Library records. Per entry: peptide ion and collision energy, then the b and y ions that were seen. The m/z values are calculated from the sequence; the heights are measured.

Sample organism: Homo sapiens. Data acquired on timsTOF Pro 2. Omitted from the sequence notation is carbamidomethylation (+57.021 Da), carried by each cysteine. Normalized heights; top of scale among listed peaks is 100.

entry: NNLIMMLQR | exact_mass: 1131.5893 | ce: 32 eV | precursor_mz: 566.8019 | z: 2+
#Mass	Relative	label
303.1775	30	y2
342.1772	60	b3
416.2616	86	y3
547.3021	83	y4
678.3426	100	y5
791.4266	78	y6
904.5107	12	y7

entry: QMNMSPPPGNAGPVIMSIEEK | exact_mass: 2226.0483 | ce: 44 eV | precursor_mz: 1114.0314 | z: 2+
#Mass	Relative	label
260.1064	60	b2
374.1493	100	b3
518.2820	37	y4
592.2218	73	b5
605.3141	21	y5
689.2745	62	b6
736.3546	9	y6
1045.5598	14	y9
1102.5813	10	y10
1125.4816	10	b11
1173.6184	41	y11
1279.5558	19	b13
1287.6613	22	y12
1441.7356	22	y14
1538.7883	28	y15
1635.8411	10	y16

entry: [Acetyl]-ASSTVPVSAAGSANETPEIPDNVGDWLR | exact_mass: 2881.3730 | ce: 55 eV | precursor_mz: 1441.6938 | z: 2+
#Mass	Relative	label
488.2351	31	b5
913.4625	14	b10
1071.5217	17	y9
1184.6058	100	y10
1371.6387	33	b15
1410.7012	19	y12
1511.7489	56	y13

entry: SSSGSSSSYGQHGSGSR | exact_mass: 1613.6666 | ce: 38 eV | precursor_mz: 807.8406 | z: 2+
#Mass	Relative	label
406.2045	50	y4
463.2259	100	y5
493.1889	17	b6
580.2209	8	b7
600.2849	45	y6
728.3434	24	y7
785.3649	47	y8
830.3163	8	b9
887.3377	78	b10
948.4282	7	y9
1015.3963	39	b11
1035.4602	23	y10
1122.4923	25	y11
1152.4552	31	b12
1209.4767	45	b13
1209.5243	42	y12
1353.5302	16	b15
1353.5778	39	y14
1440.6099	9	y15

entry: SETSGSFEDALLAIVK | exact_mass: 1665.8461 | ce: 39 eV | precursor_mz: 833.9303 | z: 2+
#Mass	Relative	label
217.0819	41	b2
246.1812	50	y2
318.1296	24	b3
359.2653	71	y3
405.1616	56	b4
430.3024	69	y4
462.1831	47	b5
543.3865	51	y5
549.2151	58	b6
656.4705	30	y6
696.2835	42	b7
727.5076	58	y7
825.3261	11	b8
842.5346	22	y8
971.5771	29	y9
1011.3901	24	b10
1118.6456	70	y10
1124.4742	27	b11
1205.6776	13	y11
1262.6991	100	y12
1308.5955	29	b13
1349.7311	70	y13
1450.7788	51	y14